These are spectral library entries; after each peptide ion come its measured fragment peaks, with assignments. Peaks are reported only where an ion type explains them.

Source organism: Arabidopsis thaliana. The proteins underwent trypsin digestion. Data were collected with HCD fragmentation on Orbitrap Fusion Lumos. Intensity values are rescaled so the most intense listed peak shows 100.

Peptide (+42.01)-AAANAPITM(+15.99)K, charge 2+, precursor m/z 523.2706
129.102 23 y1-H2O
147.113 22 y1
157.097 20 a2
167.083 8 b2-H2O
185.092 100 b2
256.130 35 b3
257.125 29 AAN internal
294.148 15 y2
328.161 9 AANA internal
331.197 14 y3-CH4SO
370.173 14 b4
377.183 11 y3-H2O
395.196 35 y3
441.210 24 b5
541.336 34 y5-CH4SO
605.335 75 y5
612.374 18 y6-CH4SO
676.374 27 y6
726.412 20 y7-CH4SO
790.416 35 y7
861.457 13 y8
Confidence in the match: confident, 99%